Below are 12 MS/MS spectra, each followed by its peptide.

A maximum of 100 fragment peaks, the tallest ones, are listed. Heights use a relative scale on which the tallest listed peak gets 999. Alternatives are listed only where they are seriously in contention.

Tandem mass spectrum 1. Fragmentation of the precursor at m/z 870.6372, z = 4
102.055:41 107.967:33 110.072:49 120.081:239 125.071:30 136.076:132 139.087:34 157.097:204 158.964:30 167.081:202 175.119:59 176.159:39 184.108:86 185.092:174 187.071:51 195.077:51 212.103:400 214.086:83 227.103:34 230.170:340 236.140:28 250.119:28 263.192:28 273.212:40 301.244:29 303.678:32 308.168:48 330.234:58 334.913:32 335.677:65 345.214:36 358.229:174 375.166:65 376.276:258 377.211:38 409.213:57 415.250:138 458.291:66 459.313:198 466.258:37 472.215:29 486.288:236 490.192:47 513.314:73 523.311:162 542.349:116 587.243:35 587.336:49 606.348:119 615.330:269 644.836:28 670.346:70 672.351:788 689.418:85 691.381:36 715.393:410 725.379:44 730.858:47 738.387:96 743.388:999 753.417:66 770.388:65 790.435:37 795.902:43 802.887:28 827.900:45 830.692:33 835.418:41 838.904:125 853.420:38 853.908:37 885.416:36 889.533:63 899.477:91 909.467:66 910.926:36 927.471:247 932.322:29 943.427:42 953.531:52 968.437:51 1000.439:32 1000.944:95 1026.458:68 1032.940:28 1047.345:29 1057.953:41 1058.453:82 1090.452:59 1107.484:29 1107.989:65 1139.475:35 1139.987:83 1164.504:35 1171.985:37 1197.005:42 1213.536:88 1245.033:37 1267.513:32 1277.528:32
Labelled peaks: 102.055 imm(E) | 120.081 imm(F) | 136.076 imm(Y) | 157.097 int. PS-CO | 167.081 int. PS-H2O | 184.108 int. PN-CO | 185.092 int. PS | 187.071 int. EG | 212.103 int. PN | 230.170 intact tag | 303.678 y3-CH4SO 2+ | 330.234 a1 | 335.677 y3 2+ | 358.229 b1 | 375.166 int. PNY | 376.276 y1 | 377.211 y4-CH4SO 2+ | 409.213 y4 2+ | 415.250 b2 | 458.291 a3 | 459.313 y2-CH4SO | 472.215 int. DERA | 486.288 b3 | 490.192 int. PNYD | 523.311 y2 | 587.336 a4 | 606.348 y3-CH4SO | 615.330 b4 | 670.346 y3 | 672.351 b5 | 715.393 a6 | 725.379 b6-H2O | 743.388 b6 | 753.417 y4-CH4SO | 899.477 a8 | 909.467 b8-H2O | 927.471 b8 | 953.531 y6-CH4SO
Plausible peptides:
- (tmt)-QGAEGAPSPNYDDDDDERADDSLFM(ox)M(ox)K(tmt), probability 0.90

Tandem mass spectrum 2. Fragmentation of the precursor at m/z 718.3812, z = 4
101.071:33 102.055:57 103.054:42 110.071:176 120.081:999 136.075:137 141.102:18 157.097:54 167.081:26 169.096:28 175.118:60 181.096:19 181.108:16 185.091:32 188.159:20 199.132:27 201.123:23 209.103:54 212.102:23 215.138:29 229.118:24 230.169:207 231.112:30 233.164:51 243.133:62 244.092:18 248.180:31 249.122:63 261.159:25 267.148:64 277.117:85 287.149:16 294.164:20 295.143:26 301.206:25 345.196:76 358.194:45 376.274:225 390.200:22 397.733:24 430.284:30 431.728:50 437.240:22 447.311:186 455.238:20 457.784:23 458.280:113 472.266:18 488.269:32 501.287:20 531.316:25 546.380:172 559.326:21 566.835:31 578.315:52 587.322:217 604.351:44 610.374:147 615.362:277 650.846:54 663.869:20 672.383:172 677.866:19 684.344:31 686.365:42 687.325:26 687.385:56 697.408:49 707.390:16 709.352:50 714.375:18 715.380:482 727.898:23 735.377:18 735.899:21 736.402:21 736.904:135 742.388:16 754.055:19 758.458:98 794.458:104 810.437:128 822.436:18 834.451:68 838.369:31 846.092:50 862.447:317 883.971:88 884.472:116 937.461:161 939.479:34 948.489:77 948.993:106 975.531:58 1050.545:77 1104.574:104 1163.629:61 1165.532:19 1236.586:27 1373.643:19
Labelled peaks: 101.071 imm(Q) | 102.055 imm(E) | 120.081 imm(F) | 141.102 int. PA-CO | 169.096 int. PA | 212.102 int. NP | 215.138 int. IE-CO | 230.169 intact tag | 233.164 int. FI-CO | 243.133 int. IE | 244.092 int. EN | 249.122 int. EF-CO | 261.159 int. FI | 267.148 int. FF-CO | 277.117 int. EF | 295.143 int. FF | 345.196 b1 | 376.274 y1 | 390.200 int. FIE | 430.284 a2 | 457.784 y6 2+ | 458.280 b2 | 472.266 int. PAFR | 531.316 y7 2+ | 546.380 y3 | 559.326 a3 | 566.835 y8 2+ | 587.322 b3 | 615.362 y9 2+ | 663.869 y10-NH3 2+ | 672.383 y10 2+ | 684.344 int. PAFRPD | 687.385 a4 | 715.380 b4 | 727.898 y11-H2O 2+ | 736.904 y11 2+ | 758.458 y5 | 810.437 y12 2+ | 834.451 a5 | 862.447 b5 | 883.971 y13 2+ | 884.472 y13 2+ iso1 | 939.479 y14-H2O 2+ | 948.489 y14 2+ | 948.993 y14 2+ iso1 | 975.531 b6 | 1104.574 b7
Plausible peptides:
- (tmt)-DIEQFIEFFENPAFRPDGLK(tmt), probability 0.99

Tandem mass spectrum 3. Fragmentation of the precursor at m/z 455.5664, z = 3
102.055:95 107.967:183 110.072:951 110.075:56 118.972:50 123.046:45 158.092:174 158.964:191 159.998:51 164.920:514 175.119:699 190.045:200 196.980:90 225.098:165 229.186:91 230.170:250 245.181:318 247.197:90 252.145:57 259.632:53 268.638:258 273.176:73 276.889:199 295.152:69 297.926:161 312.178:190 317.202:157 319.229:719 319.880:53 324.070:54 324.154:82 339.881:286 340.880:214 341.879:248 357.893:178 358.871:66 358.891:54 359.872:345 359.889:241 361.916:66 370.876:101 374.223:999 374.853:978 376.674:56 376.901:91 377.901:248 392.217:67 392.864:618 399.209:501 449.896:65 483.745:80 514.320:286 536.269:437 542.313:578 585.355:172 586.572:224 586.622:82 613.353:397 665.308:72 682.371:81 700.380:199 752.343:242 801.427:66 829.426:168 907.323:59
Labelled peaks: 102.055 imm(E) | 110.072 imm(H) | 158.092 y1-NH3 | 175.119 y1 | 225.098 int. HS | 230.170 intact tag | 259.632 y4-H2O 2+ | 268.638 y4 2+ | 295.152 y2-NH3 | 312.178 y2 | 317.202 b1 | 324.154 y5-H2O 2+ | 374.223 b2 | 376.674 y6 2+ | 399.209 y3 | 483.745 b8 2+ | 514.320 a4 | 536.269 y4 | 542.313 b4 | 585.355 a5 | 613.353 b5 | 665.308 y5 | 682.371 b6-H2O | 700.380 b6 | 752.343 y6 | 801.427 a7 | 829.426 b7
Plausible peptides:
- (tmt)-SGPAASEHSHR, probability 0.99

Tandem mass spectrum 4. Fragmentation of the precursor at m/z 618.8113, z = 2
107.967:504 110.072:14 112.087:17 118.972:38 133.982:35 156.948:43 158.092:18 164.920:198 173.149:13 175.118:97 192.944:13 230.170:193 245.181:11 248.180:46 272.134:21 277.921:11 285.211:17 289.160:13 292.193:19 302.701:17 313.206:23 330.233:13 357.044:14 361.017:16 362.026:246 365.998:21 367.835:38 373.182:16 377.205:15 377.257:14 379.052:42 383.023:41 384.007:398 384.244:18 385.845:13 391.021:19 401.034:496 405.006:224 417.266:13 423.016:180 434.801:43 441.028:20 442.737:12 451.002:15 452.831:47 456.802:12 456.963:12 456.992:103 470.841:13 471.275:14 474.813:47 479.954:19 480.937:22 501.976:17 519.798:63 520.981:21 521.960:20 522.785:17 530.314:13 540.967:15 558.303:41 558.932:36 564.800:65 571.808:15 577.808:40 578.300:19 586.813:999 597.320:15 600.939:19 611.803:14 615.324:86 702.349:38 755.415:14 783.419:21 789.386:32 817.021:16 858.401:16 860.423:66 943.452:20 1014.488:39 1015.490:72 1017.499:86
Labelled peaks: 112.087 imm(R-NH3) | 158.092 y1-NH3 | 175.118 y1 | 230.170 intact tag | 272.134 y2-NH3 | 289.160 y2 | 373.182 y3-NH3 | 377.205 b1 | 384.244 b2-CH4SO | 471.275 b3-CH4SO | 558.303 y5 | 586.813 precursor-CH4SO 2+ | 597.320 y6-H2O | 615.324 y6 | 702.349 y7 | 783.419 b7-CH4SO | 789.386 y8 | 860.423 y9
Plausible peptides:
- (tmt)-M(ox)ASSGPATNR, probability 0.90

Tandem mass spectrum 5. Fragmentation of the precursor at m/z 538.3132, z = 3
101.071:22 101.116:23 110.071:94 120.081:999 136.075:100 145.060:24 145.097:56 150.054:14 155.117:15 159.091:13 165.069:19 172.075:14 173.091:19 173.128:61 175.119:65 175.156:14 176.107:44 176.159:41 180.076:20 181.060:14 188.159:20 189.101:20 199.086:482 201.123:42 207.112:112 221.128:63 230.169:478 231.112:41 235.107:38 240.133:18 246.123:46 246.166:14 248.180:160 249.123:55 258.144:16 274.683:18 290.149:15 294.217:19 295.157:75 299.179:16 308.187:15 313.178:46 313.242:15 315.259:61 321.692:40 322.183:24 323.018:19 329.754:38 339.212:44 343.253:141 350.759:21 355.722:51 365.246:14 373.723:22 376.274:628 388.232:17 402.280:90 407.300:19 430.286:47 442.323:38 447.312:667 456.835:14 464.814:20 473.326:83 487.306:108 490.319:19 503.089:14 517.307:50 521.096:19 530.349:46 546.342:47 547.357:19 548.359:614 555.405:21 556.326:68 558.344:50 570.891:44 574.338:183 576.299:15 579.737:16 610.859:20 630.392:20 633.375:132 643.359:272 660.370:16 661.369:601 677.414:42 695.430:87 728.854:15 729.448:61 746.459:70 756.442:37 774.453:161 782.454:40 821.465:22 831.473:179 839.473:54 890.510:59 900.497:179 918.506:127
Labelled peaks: 120.081 imm(F) | 145.060 int. SG | 145.097 int. TA-CO | 173.091 int. TA | 173.128 int. SL-CO | 201.123 int. SL | 207.112 int. SF-CO | 221.128 int. FT-CO | 230.169 intact tag | 231.112 int. FT-H2O | 235.107 int. SF | 240.133 int. SLG-H2O | 249.123 int. FT | 258.144 int. SLG | 274.683 y3 2+ | 315.259 a1 | 339.212 y4-H2O 2+ | 343.253 b1 | 376.274 y1 | 430.286 b2 | 447.312 y2 | 487.306 b3 | 530.349 y3-H2O | 546.342 a4 | 548.359 y3 | 556.326 b4-H2O | 574.338 b4 | 633.375 a5 | 643.359 b5-H2O | 661.369 b5 | 677.414 y4-H2O | 695.430 y4 | 746.459 a6 | 756.442 b6-H2O | 774.453 b6 | 782.454 y5 | 821.465 y6-H2O | 831.473 b7 | 839.473 y6 | 890.510 a8 | 900.497 b8-H2O | 918.506 b8
Plausible peptides:
- (tmt)-LSGSSLGSFTAK(tmt), probability 0.99

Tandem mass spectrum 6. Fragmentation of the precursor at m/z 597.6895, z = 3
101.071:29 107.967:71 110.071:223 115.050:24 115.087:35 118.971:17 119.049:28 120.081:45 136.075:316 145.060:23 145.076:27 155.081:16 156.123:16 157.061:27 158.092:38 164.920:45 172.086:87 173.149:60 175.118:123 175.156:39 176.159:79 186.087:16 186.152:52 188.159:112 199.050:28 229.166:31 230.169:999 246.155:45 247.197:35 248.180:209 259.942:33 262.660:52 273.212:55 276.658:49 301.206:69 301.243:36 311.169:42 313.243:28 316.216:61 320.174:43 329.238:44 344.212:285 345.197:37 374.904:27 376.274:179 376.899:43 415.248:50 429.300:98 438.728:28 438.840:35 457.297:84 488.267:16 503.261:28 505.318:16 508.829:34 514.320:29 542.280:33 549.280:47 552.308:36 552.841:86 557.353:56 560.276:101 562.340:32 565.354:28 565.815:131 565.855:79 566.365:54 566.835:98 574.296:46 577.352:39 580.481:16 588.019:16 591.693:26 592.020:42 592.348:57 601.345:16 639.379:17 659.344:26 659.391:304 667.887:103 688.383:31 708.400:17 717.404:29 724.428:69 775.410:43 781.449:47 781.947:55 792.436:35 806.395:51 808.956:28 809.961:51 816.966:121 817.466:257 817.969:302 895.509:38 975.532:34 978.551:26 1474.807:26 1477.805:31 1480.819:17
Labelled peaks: 230.169 intact tag | 316.216 a1 | 344.212 b1 | 376.274 y1 | 429.300 a2 | 457.297 b2 | 505.318 y2 | 508.829 y5 2+ | 514.320 b3 | 562.340 y3 | 566.835 b7 2+ | 591.693 precursor-H2O 3+ | 592.020 precursor-NH3 3+ | 592.348 precursor-NH3 3+ iso1 | 601.345 b4 | 639.379 y8 2+ | 659.391 y4 | 667.887 y9 2+ | 688.383 b5 | 708.400 b10 2+ | 724.428 y10 2+ | 775.410 b6
Plausible peptides:
- (tmt)-NIGSSSK(tmt)PGEK(tmt), probability 0.99

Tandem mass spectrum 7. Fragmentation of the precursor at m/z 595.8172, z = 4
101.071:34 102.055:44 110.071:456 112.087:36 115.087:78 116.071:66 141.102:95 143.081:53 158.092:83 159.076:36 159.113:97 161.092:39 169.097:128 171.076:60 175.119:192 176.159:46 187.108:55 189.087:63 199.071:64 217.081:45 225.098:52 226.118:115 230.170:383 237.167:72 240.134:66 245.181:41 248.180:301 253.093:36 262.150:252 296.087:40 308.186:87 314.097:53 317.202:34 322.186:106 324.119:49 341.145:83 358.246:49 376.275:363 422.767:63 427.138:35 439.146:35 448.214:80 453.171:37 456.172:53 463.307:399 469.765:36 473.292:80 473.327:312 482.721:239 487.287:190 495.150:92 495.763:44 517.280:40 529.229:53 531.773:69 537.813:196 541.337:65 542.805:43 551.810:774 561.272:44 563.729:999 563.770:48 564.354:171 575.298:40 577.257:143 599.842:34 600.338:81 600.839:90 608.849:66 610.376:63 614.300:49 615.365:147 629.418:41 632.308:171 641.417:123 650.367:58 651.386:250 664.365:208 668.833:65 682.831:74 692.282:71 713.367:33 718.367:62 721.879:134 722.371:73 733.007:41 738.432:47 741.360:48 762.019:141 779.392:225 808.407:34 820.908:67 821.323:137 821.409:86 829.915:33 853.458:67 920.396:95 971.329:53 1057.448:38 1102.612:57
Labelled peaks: 101.071 imm(Q) | 102.055 imm(E) | 230.170 intact tag | 341.145 int. PQD | 358.246 b2 2+ | 376.275 y1 | 422.767 b3 2+ | 456.172 int. PQDD | 463.307 y2 | 487.287 b4 2+ | 542.805 b5-H2O 2+ | 551.810 b5 2+ | 564.354 y3 | 600.338 b6 2+ | 600.839 b6 2+ iso1 | 651.386 y4 | 664.365 b7 2+ | 713.367 b8-NH3 2+ | 721.879 b8 2+ | 779.392 b9 2+ | 820.908 b10-H2O 2+ | 821.409 b10-NH3 2+ | 829.915 b10 2+ | 1102.612 b5
Plausible peptides:
- (tmt)-K(tmt)QEEEPQDDTASTSK(tmt), probability 0.99

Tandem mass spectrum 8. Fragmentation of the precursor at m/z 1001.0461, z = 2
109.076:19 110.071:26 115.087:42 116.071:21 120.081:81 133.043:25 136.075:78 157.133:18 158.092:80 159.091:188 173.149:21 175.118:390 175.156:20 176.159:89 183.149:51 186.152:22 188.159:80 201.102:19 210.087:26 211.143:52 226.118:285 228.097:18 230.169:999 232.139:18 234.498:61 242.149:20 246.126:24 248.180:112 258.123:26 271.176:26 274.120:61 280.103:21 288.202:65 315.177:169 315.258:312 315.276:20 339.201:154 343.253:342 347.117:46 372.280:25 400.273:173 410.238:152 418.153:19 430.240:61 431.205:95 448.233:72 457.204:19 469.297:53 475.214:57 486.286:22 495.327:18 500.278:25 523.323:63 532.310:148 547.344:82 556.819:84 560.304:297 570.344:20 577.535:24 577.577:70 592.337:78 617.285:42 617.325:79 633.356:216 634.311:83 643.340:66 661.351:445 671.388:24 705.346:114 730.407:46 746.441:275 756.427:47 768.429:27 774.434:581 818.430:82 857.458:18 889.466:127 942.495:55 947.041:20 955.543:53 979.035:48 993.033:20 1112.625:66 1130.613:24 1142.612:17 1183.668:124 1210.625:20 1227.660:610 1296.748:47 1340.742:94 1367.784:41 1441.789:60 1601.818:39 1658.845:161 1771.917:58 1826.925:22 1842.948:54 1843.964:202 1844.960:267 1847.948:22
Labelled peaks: 133.043 imm(C(cam)) | 158.092 y1-NH3 | 159.091 imm(W) | 175.118 y1 | 183.149 int. LP-CO | 211.143 int. LP | 226.118 int. PQ | 230.169 intact tag | 242.149 int. QL | 246.126 int. C(cam)L-CO | 258.123 int. AW | 271.176 y2-NH3 | 274.120 int. C(cam)L | 288.202 y2 | 315.258 a1 | 339.201 int. LPQ | 343.253 b1 | 347.117 int. WC(cam) | 372.280 a2 | 400.273 b2 | 410.238 int. PQLA | 418.153 int. AWC(cam) | 431.205 y3-NH3 | 448.233 y3 | 523.323 int. PQLAI | 532.310 a3 | 560.304 b3 | 617.285 y4-NH3 | 633.356 a4 | 634.311 y4 | 643.340 b4-H2O | 661.351 b4 | 705.346 y5 | 746.441 a5 | 756.427 b5-H2O | 774.434 b5 | 818.430 y6 | 889.466 y7 | 1112.625 b8 | 1130.613 y9 | 1183.668 b9 | 1210.625 y10-NH3 | 1227.660 y10 | 1296.748 b10 | 1340.742 y11 | 1367.784 b11 | 1441.789 y12 | 1601.818 y13 | 1658.845 y14
Plausible peptides:
- (tmt)-LGC(cam)TLPQLAIAWC(cam)LR, probability 0.99

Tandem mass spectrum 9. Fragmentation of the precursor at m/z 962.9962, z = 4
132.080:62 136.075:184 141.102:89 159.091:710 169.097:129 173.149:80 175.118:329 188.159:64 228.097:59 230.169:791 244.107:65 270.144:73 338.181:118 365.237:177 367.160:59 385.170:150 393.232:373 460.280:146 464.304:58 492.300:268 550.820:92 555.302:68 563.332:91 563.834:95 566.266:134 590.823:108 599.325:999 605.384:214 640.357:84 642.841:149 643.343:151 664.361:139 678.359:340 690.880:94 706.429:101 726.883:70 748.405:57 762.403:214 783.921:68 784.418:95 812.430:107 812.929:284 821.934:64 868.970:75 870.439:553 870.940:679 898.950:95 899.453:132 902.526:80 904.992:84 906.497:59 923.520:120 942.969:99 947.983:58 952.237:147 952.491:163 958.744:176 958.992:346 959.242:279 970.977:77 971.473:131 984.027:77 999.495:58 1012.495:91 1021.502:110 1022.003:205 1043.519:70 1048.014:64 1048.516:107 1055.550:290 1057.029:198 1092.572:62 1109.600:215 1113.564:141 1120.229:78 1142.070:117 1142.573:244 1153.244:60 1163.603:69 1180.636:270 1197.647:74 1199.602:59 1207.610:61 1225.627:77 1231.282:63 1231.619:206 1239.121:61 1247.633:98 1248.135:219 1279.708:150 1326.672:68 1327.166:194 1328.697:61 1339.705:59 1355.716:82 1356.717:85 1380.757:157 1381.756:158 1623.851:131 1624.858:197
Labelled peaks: 136.075 imm(Y) | 141.102 int. AP-CO | 159.091 imm(W) | 169.097 int. AP | 175.118 y1 | 230.169 intact tag | 244.107 int. GW | 270.144 int. PAT | 338.181 y2 | 365.237 a1 | 385.170 int. PATD | 393.232 b1 | 460.280 b6 2+ | 464.304 a2 | 492.300 b2 | 555.302 y6 2+ | 566.266 y4 | 590.823 y7 2+ | 599.325 b8 2+ | 605.384 b3 | 640.357 y8 2+ | 642.841 b9 2+ | 643.343 b9 2+ iso1 | 678.359 b10 2+ | 690.880 y9 2+ | 706.429 b4 | 726.883 b11 2+ | 762.403 b12 2+ | 783.921 y10 2+ | 784.418 y10 2+ iso1 | 812.430 y11 2+ | 812.929 b13 2+ | 868.970 y12 2+ | 870.439 b14 2+ | 870.940 b14 2+ iso1 | 898.950 b15 2+ | 899.453 b15 2+ iso1 | 902.526 b6-NH3 | 906.497 y5-NH3 | 923.520 y5 | 958.744 precursor-NH3 4+ | 958.992 precursor-NH3 4+ iso1 | 959.242 precursor-NH3 4+ iso2 | 970.977 b17 2+ | 971.473 b17 2+ iso1 | 1012.495 b18-H2O 2+ | 1021.502 b18 2+ | 1022.003 b18 2+ iso1 | 1048.014 b19-H2O 2+ | 1048.516 y27 3+ | 1055.550 y17 2+ | 1057.029 b19 2+ | 1092.572 y6-NH3 | 1109.600 y6 | 1113.564 b20 2+ | 1142.070 b21 2+ | 1142.573 b21 2+ iso1 | 1180.636 y7 | 1197.647 b8 | 1225.627 b30 3+ | 1239.121 y21-NH3 2+ | 1247.633 y21 2+ | 1248.135 y21 2+ iso1 | 1279.708 y8 | 1326.672 y23 2+ | 1327.166 y23 2+ iso1 | 1355.716 b10 | 1356.717 b10 iso1 | 1380.757 y9 | 1381.756 y9 iso1 | 1623.851 y11 | 1624.858 b13
Plausible peptides:
- (tmt)-YVLTGRYDSAPATDGSGTALGWTVAWK(tmt)NNYR, probability 0.99

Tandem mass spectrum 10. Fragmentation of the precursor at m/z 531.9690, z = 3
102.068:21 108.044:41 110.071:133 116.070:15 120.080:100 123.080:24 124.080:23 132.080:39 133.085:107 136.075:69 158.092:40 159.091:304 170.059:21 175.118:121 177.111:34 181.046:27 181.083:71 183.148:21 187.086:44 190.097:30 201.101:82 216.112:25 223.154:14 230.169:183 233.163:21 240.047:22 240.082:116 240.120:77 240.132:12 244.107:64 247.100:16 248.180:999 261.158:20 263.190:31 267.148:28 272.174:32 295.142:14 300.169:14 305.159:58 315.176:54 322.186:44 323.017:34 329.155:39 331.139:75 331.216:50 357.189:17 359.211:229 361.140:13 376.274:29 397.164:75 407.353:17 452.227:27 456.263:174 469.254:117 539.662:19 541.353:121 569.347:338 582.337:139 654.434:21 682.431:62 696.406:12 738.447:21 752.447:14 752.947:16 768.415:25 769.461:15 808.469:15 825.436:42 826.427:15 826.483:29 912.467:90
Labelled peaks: 120.080 imm(F) | 158.092 y1-NH3 | 159.091 imm(W) | 175.118 y1 | 216.112 int. GW-CO | 230.169 intact tag | 233.163 int. LF-CO | 244.107 int. GW | 261.158 int. LF | 267.148 int. FF-CO | 272.174 int. WL-CO | 295.142 int. FF | 300.169 int. WL | 305.159 y2-NH3 | 322.186 y2 | 331.139 int. SGW | 331.216 a1 | 357.189 int. GWL | 359.211 b1 | 452.227 y3-NH3 | 456.263 b2 | 469.254 y3 | 541.353 a3 | 569.347 b3 | 582.337 y4 | 654.434 a4 | 682.431 b4 | 768.415 y5 | 769.461 b5 | 808.469 b6-H2O | 825.436 y6 | 826.483 b6 | 912.467 y7
Plausible peptides:
- (tmt)-EPLISGWLFFR, probability 0.99

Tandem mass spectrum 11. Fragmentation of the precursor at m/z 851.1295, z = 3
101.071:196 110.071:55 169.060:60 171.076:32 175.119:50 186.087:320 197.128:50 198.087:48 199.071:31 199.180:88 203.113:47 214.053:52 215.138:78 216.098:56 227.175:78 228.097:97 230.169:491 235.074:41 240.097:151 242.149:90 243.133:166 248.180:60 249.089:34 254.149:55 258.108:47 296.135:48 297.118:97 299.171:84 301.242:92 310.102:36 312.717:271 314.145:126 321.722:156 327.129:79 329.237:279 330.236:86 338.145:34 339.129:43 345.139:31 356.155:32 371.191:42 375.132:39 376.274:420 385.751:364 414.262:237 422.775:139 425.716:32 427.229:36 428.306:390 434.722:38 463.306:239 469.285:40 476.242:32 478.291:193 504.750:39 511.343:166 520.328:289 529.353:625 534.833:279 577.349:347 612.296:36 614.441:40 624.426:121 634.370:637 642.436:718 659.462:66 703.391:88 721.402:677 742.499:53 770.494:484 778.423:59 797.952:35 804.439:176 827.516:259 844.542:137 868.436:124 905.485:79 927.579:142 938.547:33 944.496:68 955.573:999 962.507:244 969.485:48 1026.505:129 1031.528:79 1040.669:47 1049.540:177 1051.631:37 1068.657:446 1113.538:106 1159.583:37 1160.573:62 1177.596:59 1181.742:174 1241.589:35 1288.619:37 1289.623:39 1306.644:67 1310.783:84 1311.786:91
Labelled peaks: 101.071 imm(Q) | 186.087 int. QG | 197.128 int. TL-H2O | 198.087 int. QS-H2O | 199.180 int. II-CO | 215.138 int. TL | 216.098 int. QS | 227.175 int. II | 230.169 intact tag | 235.074 int. M(ox)S | 240.097 int. EQ-H2O | 242.149 int. LQ | 243.133 int. IE | 249.089 int. TM(ox) | 258.108 int. EQ | 299.171 int. LQG | 301.242 a1 | 314.145 int. QGQ | 327.129 int. EQS-H2O | 329.237 b1 | 345.139 int. EQS | 371.191 int. IEQ | 376.274 y1 | 425.716 y7-H2O 2+ | 427.229 int. LQGQ | 428.306 b2 | 434.722 y7 2+ | 463.306 y2 | 476.242 y8-H2O 2+ | 504.750 y9-H2O 2+ | 511.343 b3-H2O | 520.328 y3 | 529.353 b3 | 577.349 y4 | 612.296 y11-H2O 2+ | 614.441 a4 | 624.426 b4-H2O | 634.370 y5 | 642.436 b4 | 703.391 y6-H2O | 721.402 y6 | 742.499 a5 | 770.494 b5 | 804.439 y7-CH4SO | 827.516 b6 | 868.436 y7 | 905.485 y8-CH4SO | 927.579 a7 | 938.547 b7-NH3 | 955.573 b7 | 962.507 y9-CH4SO | 969.485 y8 | 1026.505 y9 | 1040.669 a8 | 1049.540 y10-CH4SO | 1051.631 b8-NH3 | 1068.657 b8 | 1113.538 y10 | 1177.596 y11-CH4SO | 1181.742 b9 | 1241.589 y11 | 1306.644 y12-CH4SO | 1310.783 b10 | 1311.786 b10 iso1
Plausible peptides:
- (tmt)-VVTLQGQIIEQSGTM(ox)SGGGSK(tmt), probability 0.99

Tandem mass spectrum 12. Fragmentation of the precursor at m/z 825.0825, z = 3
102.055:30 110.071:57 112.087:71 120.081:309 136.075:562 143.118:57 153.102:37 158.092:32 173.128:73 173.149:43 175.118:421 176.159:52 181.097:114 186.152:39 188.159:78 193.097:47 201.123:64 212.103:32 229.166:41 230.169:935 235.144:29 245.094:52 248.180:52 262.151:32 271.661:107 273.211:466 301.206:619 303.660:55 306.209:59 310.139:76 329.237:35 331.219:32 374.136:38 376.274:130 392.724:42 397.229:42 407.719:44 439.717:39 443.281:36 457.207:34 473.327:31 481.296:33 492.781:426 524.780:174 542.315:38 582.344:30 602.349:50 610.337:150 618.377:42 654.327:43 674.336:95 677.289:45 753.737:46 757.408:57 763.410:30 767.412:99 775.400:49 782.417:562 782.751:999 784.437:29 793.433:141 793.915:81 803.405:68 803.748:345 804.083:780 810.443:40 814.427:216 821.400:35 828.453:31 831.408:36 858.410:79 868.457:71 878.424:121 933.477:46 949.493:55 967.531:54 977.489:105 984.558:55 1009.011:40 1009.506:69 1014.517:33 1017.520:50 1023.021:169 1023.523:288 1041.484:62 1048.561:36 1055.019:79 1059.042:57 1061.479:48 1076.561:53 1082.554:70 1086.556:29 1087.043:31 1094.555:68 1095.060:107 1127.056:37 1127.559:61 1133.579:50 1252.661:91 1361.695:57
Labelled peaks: 102.055 imm(E) | 112.087 imm(R-NH3) | 120.081 imm(F) | 136.075 imm(Y) | 158.092 y1-NH3 | 175.118 y1 | 230.169 intact tag | 271.661 y4-CH4SO 2+ | 273.211 a1 | 301.206 b1 | 303.660 y4 2+ | 331.219 y2 | 374.136 int. PM(ox)E | 481.296 b3-CH4SO | 492.781 y8-CH4SO 2+ | 524.780 y8 2+ | 542.315 y4-CH4SO | 610.337 b4-CH4SO | 674.336 b4 | 757.408 b5-CH4SO | 784.437 y6-CH4SO | 803.748 precursor-CH4SO 3+ | 804.083 precursor-CH4SO 3+ iso1 | 814.427 b6-CH4SO | 821.400 b5 | 831.408 y6-NH3 | 878.424 b6 | 977.489 b7-CH4SO | 984.558 y8-CH4SO | 1041.484 b7 | 1048.561 y8 | 1076.561 b8-CH4SO | 1133.579 b9-CH4SO | 1361.695 b11-CH4SO
Plausible peptides:
- (tmt)-APM(ox)EFGYVGIDSILEQM(ox)RR, probability 0.99

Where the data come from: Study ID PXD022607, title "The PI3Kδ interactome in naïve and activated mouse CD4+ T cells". Species: Mus musculus. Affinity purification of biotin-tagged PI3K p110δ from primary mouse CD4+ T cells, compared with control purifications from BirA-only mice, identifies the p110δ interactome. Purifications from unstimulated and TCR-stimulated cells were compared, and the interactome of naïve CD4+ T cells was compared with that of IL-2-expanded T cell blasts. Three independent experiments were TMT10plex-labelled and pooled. Sample details: material: CD4+ T cell blasts; extract: streptavidin affinity purification; mixed: p110δ-AviTag vs control pull-down, unstimulated vs TCR-stimulated. Proteolysis: trypsin. Instrument used: Q Exactive Plus. Fragmentation used: HCD.